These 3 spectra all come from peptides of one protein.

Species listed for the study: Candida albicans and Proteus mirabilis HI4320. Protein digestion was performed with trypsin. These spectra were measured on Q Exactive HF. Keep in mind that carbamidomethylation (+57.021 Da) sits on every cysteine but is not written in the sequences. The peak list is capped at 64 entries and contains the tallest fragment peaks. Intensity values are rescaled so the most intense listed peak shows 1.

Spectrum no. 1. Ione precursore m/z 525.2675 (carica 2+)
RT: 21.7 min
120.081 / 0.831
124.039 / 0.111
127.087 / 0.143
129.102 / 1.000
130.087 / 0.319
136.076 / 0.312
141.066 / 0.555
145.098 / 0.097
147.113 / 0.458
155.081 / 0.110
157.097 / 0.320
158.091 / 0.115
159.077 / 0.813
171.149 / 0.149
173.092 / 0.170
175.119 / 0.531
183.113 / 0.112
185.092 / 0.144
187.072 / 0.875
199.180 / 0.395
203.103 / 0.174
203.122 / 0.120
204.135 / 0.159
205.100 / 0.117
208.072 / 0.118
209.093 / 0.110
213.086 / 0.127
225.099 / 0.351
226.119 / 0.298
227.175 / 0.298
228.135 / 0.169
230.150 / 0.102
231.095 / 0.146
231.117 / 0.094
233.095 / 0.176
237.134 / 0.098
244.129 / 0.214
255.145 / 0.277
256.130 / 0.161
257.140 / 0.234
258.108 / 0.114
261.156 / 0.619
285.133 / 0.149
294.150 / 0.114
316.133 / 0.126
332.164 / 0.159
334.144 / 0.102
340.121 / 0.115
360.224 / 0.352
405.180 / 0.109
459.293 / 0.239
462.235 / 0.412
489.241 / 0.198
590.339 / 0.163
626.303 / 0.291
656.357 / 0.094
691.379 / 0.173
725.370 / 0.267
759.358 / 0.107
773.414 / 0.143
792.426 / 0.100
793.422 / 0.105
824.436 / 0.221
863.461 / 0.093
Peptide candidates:
1. GEATTMVVNK: 0.99
Labelled peaks: y1 147.113; y2 261.156; y3 360.224; y4 459.293; y5 590.339; y6 691.379; y7 792.426; y8 863.461; b2 187.072; b3 258.108; y1-H2O 129.102; y1-NH3 130.087; y2-NH3 244.129; a2 159.077; internal-TTM-H2O 316.133; internal-TMV 332.164; internal-TTM 334.144; internal-ATTM 405.180
Further peaks fit a co-eluting peptide: LLVVHNAER, charge 2, m/z 525.81; its peaks: y1 175.119; b2 227.175; y4 489.241; y5 626.303; y6 725.370; y7 824.436

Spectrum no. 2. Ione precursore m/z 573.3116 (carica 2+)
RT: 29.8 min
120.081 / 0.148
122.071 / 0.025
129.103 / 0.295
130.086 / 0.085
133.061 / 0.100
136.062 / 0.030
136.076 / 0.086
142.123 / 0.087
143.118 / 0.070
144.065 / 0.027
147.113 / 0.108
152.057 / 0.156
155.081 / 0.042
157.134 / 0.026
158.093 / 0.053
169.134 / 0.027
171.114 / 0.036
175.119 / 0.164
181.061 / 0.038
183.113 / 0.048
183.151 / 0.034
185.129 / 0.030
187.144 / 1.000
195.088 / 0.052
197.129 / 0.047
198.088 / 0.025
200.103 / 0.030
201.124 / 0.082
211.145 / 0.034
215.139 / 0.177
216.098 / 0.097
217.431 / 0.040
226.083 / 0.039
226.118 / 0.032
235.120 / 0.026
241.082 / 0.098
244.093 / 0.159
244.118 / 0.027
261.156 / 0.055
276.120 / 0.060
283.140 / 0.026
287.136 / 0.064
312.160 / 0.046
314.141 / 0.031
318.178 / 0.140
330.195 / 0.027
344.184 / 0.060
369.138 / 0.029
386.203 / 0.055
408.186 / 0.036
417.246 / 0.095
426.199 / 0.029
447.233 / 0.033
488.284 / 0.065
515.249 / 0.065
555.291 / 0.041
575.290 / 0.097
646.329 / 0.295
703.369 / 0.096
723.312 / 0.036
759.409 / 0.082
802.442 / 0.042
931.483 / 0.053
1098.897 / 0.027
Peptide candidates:
1. TIEVSQAVGNK: 0.99
Labelled peaks: y1 147.113; y2 261.156; y3 318.178; y4 417.246; y5 488.284; y7 703.369; y8 802.442; y9 931.483; b2 215.139; b3 344.184; y1-H2O 129.103; y1-NH3 130.086; b2-H2O 197.129; a2 187.144; internal-SQA 287.136; internal-VSQA 386.203

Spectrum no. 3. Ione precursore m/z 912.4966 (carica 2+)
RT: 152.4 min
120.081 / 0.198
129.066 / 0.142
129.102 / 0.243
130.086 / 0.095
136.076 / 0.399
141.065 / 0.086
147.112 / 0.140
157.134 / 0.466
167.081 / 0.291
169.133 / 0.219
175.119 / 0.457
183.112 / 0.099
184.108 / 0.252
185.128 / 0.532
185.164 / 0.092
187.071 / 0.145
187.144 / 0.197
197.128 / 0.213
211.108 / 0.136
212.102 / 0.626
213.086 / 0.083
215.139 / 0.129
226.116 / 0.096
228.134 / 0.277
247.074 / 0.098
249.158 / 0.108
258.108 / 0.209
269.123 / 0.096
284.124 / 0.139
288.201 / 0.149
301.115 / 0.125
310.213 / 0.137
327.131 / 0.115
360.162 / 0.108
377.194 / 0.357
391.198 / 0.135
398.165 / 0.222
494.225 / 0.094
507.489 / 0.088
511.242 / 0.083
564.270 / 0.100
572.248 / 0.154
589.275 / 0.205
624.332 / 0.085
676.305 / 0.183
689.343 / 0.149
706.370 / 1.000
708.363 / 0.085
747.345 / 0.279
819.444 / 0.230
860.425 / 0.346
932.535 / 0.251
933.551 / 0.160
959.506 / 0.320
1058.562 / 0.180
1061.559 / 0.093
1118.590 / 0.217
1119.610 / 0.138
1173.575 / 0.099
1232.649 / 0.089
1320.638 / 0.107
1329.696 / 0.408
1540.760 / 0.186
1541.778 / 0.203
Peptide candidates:
1. AIVPNPNGELLPGMFVR: 0.99
Labelled peaks: y1 175.119; y6 706.370; y7 819.444; y8 932.535; y10 1118.590; y11 1232.649; y12 1329.696; b2 185.128; y6-NH3 689.343; a2 157.134; internal-PNG 269.123; internal-NGE 301.115; internal-IVP 310.213; internal-PNGE 398.165; internal-PNGELL 624.332; Imm-F 120.081
Further peaks fit a co-eluting peptide: AGEMDFDVVIASPDAMR, charge 2, m/z 912.42; its peaks: b2 129.066; b3 258.108; y3 377.194; y5 589.275; y6 676.305; y7 747.345; y8 860.425; y10 1058.562

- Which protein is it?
  Multidrug efflux protein (acrA, B4EU70, Proteus mirabilis).

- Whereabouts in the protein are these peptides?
  AIVPNPNGELLPGMFVR (278-294), GEATTMVVNK (319-328), TIEVSQAVGNK (336-346).

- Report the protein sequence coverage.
  Together they cover 38 out of 396 residues (10%).